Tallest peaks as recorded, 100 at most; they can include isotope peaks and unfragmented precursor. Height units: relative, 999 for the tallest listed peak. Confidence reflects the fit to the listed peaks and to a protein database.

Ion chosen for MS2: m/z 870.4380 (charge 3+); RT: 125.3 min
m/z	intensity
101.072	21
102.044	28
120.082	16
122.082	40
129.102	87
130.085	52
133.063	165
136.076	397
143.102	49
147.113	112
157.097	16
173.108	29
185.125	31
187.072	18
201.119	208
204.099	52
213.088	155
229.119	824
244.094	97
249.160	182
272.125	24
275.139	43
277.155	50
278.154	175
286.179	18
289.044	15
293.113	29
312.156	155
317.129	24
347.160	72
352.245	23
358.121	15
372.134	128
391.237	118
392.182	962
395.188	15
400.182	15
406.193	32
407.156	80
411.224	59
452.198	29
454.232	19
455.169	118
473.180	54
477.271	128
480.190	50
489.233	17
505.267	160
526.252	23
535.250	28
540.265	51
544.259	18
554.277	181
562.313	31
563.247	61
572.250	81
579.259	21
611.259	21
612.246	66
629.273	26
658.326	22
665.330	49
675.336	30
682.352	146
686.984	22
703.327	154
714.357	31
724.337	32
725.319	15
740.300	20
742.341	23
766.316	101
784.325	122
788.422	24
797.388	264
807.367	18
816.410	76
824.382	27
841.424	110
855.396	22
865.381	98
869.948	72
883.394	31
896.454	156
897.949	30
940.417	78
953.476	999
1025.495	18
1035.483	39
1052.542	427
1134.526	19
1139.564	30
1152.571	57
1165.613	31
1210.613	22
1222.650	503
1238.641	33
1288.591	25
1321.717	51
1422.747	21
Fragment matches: 147.11 = y1 | 278.15 = y2 | 391.24 = y3 | 682.35 = y5 | 797.39 = y6 | 896.45 = y7 | 953.48 = y8 | 1052.54 = y9 | 1165.61 = y10 | 1222.65 = y11 | 1321.72 = y12 | 1422.75 = y13 | 229.12 = b2 | 392.18 = b3 | 505.27 = b4 | 816.41 = b7 | 1288.59 = b12 | 129.10 = y1-H2O | 130.09 = y1-NH3 | 665.33 = y5-NH3 | 788.42 = y15-H2O++ | 477.27 = a4 | 157.10 = internal VG | 213.09 = internal PD | 244.09 = internal DQ | 249.16 = internal YI-CO | 272.13 = internal GVD | 277.16 = internal YI | 293.11 = internal EY | 312.16 = internal PDV | 372.13 = internal PCGN | 400.18 = internal GVDQ | 407.16 = internal DQY | 473.18 = internal PCGNT | 489.23 = internal YIPD | 572.25 = internal PCGNTV | 101.07 = imm(Q) | 136.08 = imm(Y)
Potential peptides:
1) VEYIPDVPCGNTVGLVGVDQYLMK, probability 0.99
Modifications: none
Chemical formula: C117H185N27O36S2
Calculated mass: 2608.2917 Da
Matched intensity: 70%
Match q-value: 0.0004

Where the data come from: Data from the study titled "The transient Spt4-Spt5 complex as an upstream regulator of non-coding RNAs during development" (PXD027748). The analysed material came from Paramecium tetraurelia. Enzymatic digestion was performed using trypsin. Instrument used: Q Exactive.